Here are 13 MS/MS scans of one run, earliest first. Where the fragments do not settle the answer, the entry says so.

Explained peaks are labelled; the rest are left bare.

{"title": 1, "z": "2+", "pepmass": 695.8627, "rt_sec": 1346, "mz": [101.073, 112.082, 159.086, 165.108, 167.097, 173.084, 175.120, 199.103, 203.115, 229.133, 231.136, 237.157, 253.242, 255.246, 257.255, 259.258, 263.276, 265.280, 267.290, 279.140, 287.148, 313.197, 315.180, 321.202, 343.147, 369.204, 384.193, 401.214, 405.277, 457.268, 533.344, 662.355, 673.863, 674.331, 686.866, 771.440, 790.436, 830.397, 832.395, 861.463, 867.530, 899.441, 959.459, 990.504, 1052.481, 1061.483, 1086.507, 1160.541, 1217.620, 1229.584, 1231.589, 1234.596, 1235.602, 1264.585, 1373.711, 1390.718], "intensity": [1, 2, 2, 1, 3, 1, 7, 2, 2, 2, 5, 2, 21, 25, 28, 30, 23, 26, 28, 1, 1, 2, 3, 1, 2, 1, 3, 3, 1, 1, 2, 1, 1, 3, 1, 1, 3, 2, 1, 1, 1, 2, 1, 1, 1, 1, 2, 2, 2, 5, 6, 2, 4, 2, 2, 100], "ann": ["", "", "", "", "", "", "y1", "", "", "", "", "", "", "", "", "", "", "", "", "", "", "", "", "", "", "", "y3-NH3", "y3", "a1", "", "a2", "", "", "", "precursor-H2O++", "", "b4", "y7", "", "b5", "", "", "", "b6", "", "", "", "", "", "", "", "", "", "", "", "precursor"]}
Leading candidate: (tmtpro)-QQTQAEPER
ID confidence: good
Formula: C51[13C]7H96N16[15N]2O21; Precursor mass error: -4.6 ppm; Bonds covered: 5 of 8; Source protein: Autophagy-related protein 9 (Atg9a, A0A8C2MQ54); Order not fixed by the main ion series: Q1-Q2, T3-Q4, P7-E8

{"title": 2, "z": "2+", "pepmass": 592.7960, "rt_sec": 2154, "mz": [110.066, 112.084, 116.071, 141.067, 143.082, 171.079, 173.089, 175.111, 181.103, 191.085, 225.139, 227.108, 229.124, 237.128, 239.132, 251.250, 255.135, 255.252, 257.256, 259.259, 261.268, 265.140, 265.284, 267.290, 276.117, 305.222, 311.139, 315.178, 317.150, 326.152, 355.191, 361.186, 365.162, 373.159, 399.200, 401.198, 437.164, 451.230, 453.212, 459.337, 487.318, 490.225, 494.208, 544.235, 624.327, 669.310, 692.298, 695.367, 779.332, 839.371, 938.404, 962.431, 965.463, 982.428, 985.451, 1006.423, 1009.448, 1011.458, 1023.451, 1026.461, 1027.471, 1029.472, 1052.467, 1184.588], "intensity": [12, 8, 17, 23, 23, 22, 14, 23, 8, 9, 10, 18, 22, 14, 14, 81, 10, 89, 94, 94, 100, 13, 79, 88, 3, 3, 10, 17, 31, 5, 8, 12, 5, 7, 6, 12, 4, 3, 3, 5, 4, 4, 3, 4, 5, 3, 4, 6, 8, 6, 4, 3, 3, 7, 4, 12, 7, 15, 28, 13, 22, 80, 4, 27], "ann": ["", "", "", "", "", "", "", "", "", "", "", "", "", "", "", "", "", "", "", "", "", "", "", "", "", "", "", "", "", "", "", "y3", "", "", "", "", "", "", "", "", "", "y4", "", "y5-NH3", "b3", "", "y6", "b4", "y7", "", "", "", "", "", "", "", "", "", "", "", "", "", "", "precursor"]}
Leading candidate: (tmtpro)-TSMAEGER
ID confidence: good
Formula: C41[13C]7H82N12[15N]2O18S; Precursor mass error: -4.5 ppm; Bonds covered: 5 of 7; Source protein: DNA-directed RNA polymerases I and III subunit RPAC2 (LOC113830954, A0A8C2MRR7); Order not fixed by the main ion series: G6-R8

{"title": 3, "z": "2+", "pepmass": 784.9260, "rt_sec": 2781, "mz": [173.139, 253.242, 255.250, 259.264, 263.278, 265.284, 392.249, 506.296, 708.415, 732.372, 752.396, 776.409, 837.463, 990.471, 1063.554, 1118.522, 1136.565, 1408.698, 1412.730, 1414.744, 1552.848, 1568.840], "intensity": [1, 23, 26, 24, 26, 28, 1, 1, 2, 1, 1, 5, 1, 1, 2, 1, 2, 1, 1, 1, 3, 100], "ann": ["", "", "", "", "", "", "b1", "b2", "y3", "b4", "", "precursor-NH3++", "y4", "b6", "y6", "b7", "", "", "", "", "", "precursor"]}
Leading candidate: (tmtpro)-SNPEEEQK(tmtpro)
ID confidence: good
Formula: C54[13C]14H111N13[15N]4O24; Precursor mass error: +2.3 ppm; Bonds covered: 6 of 7; Order not fixed by the main ion series: P3-E4

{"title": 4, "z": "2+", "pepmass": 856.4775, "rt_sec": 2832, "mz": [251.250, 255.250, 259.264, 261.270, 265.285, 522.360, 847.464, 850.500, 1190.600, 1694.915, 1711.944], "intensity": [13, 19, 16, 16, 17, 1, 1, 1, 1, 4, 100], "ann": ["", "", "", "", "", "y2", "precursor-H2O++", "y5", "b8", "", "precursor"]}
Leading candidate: (tmtpro)-AEQTQQEAAK(tmtpro)
ID confidence: tentative

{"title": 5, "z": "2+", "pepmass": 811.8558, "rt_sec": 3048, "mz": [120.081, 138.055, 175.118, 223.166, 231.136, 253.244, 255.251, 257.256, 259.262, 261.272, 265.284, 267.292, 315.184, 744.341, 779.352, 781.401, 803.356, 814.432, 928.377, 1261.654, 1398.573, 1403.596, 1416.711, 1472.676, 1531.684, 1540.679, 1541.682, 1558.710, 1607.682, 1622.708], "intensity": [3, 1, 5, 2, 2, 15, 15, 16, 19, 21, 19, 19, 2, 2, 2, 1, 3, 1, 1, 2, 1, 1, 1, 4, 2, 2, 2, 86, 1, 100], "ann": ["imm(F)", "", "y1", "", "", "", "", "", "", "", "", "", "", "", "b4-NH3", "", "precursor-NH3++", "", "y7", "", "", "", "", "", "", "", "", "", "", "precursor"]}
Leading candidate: (tmtpro)-NM(ox)ETFC(cam)EESR
ID confidence: tentative

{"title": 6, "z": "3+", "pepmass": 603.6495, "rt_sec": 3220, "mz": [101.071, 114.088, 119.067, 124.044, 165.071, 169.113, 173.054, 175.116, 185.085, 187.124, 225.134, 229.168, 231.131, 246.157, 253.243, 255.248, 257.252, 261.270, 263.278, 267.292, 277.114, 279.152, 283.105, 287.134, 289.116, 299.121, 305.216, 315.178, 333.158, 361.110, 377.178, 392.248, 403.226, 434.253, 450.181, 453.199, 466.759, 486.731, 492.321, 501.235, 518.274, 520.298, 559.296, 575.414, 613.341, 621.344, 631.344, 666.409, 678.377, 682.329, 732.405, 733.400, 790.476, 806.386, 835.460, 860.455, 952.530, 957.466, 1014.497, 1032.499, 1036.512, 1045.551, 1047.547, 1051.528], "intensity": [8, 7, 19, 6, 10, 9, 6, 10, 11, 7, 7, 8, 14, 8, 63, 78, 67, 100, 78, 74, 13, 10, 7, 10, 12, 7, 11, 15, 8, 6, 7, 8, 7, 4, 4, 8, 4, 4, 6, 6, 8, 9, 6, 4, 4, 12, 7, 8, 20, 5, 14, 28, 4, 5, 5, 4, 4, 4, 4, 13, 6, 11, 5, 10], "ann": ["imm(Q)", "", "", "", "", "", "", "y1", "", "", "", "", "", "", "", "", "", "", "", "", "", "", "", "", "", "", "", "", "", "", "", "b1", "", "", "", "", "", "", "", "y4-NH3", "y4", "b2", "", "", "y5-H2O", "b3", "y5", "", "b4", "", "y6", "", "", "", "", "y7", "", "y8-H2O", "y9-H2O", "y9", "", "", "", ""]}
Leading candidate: (tmtpro)-SQTGVGDQTIQNTR
ID confidence: good
Formula: C67[13C]7H126N22[15N]2O28; Precursor mass error: -4.5 ppm; Bonds covered: 10 of 13; Order not fixed by the main ion series: G6-D7, Q11-T13

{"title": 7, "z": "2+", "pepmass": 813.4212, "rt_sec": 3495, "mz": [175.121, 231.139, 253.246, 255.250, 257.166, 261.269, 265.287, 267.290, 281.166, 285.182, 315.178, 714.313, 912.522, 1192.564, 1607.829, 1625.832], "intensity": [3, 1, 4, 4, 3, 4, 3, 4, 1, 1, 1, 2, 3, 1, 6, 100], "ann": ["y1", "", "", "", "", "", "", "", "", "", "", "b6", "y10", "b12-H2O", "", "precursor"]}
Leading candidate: (ac)-ASQNRDPAAASVAAVR
ID confidence: tentative

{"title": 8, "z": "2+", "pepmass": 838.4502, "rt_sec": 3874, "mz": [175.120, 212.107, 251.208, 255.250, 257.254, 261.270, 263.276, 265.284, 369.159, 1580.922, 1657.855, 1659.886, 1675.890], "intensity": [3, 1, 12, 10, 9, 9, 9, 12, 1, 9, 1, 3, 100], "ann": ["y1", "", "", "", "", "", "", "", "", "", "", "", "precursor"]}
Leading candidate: (tmtpro)-SVENEQSPNIVR
ID confidence: tentative

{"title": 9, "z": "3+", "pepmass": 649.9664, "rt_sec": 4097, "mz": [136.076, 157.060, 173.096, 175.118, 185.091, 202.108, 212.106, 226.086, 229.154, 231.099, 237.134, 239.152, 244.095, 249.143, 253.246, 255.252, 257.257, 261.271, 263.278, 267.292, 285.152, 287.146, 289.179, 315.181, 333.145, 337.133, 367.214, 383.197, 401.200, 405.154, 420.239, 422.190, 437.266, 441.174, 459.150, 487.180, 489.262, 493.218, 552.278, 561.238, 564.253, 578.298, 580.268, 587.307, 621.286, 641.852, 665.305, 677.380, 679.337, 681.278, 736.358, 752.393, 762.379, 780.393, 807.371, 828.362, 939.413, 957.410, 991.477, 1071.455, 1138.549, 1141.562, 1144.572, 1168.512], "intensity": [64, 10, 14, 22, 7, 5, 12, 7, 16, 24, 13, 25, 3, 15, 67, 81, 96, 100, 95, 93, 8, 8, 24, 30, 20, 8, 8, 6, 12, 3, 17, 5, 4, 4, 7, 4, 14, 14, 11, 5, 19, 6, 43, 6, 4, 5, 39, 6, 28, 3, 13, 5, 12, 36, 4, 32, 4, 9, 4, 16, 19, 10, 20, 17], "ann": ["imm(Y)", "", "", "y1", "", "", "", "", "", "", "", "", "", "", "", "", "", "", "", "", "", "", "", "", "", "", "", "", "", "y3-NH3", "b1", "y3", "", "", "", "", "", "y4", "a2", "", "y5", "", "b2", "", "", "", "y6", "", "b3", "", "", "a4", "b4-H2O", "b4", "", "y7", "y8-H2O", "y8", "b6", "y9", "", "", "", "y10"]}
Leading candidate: (tmtpro)-DC(cam)VTPNEYTAAC(cam)SR
ID confidence: firm
Formula: C73[13C]7H127N21[15N]2O29S2; Precursor mass error: -0.7 ppm; Bonds covered: 12 of 13; Source protein: Vacuolar protein sorting-associated protein 28 homolog (Vps28, G3HWL5); Order not fixed by the main ion series: C12-S13

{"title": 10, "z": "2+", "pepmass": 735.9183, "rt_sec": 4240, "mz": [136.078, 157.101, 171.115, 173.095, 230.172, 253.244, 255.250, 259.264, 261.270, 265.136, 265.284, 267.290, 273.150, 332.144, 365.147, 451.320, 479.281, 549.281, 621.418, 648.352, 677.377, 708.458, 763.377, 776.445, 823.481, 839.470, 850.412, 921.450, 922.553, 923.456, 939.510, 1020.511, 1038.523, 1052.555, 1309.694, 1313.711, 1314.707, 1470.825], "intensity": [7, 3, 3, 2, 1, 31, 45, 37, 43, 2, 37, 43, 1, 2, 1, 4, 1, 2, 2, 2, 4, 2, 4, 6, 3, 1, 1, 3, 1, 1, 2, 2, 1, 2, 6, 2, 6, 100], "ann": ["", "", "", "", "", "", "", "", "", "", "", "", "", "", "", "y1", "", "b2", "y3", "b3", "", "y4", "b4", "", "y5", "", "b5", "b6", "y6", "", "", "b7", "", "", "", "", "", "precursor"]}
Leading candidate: (tmtpro)-DEVDSAVK(tmtpro)
ID confidence: good
Formula: C51[13C]14H109N11[15N]4O22; Precursor mass error: -0.2 ppm; Bonds covered: 6 of 7; Source protein: Tryptophan--tRNA ligase, cytoplasmic (Wars1, A0A8C2MNR7); Order not fixed by the main ion series: D1-E2

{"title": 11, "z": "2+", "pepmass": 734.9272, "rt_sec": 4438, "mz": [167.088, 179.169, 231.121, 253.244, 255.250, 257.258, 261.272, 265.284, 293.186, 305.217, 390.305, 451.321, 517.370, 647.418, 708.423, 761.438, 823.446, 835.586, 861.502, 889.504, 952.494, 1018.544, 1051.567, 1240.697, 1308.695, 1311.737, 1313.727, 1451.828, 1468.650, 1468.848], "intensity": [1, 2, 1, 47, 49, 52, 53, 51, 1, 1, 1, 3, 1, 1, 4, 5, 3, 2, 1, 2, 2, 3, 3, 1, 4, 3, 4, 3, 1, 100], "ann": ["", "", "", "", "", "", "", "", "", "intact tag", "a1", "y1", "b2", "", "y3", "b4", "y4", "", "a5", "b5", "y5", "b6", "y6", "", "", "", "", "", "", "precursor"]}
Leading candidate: (tmtpro)-LVEDQEK(tmtpro)
ID confidence: good
Formula: C52[13C]14H111N11[15N]4O21; Precursor mass error: -2.1 ppm; Bonds covered: 6 of 6; Order not fixed by the main ion series: none

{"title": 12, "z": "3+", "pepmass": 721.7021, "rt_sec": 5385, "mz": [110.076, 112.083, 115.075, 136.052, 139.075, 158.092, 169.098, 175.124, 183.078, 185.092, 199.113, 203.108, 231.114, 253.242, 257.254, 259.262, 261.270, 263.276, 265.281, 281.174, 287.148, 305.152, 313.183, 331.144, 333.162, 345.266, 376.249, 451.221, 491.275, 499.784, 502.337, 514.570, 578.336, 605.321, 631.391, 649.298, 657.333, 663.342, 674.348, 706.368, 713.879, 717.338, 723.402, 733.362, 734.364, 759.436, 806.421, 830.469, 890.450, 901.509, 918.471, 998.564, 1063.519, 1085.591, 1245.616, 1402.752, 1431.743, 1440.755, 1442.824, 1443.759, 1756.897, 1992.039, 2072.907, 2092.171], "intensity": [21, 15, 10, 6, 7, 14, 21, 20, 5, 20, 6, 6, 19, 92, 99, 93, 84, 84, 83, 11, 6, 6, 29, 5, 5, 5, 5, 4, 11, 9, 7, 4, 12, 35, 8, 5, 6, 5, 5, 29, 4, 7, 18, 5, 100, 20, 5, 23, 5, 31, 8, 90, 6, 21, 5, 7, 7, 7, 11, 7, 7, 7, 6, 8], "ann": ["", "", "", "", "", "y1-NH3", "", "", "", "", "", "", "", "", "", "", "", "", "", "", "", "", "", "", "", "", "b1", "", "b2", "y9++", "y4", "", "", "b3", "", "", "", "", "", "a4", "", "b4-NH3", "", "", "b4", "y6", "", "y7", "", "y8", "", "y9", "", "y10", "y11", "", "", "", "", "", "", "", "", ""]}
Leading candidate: (tmtpro)-ADNEPSC(cam)SPAAQELLTR
ID confidence: good
Formula: C83[13C]7H148N24[15N]2O33S; Precursor mass error: +11.4 ppm; Bonds covered: 11 of 16; Source protein: Protein TANC2 (Tanc1, G3H8L1); Order not fixed by the main ion series: P5-S6, Q12-E13, L14-R17

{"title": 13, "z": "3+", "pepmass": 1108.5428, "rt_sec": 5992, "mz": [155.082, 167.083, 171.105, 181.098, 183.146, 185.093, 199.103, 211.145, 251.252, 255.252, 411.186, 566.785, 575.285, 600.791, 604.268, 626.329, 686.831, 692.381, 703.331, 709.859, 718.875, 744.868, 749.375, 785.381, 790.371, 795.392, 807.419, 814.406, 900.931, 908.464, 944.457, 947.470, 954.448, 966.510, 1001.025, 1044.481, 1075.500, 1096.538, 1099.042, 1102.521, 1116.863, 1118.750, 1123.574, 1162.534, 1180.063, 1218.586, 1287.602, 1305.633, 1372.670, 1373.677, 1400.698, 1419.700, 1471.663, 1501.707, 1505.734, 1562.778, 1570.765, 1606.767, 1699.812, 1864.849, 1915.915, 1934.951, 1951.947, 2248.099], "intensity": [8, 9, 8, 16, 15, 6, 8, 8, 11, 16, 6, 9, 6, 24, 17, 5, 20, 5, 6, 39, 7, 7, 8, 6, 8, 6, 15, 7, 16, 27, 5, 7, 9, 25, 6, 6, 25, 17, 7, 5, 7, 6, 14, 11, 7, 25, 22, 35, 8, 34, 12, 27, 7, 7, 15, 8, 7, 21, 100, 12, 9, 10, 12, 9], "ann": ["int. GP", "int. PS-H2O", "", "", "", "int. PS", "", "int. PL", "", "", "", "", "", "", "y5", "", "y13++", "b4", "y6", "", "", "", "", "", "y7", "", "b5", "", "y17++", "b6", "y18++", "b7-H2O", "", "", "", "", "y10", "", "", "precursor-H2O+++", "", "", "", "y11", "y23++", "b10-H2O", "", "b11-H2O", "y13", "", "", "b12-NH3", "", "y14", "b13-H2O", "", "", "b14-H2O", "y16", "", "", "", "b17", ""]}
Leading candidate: (tmtpro)-SNSVDTGPSSSLSTPTEPLSPTSSVGEERN
ID confidence: good
Formula: C130[13C]7H224N36[15N]2O57; Precursor mass error: +2.8 ppm; Bonds covered: 14 of 29; Order not fixed by the main ion series: S1-V4, P8-L12, P15-T16, P18-L19, P21-S23, G26-N30

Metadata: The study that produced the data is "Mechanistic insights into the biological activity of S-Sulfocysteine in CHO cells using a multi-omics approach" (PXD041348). The biological source of the sample is Cricetulus griseus. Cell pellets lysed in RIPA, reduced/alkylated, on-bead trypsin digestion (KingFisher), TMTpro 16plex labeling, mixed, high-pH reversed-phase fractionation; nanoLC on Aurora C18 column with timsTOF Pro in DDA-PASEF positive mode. Digestion was done with trypsin. Measurements were performed with timsTOF Pro as the instrument.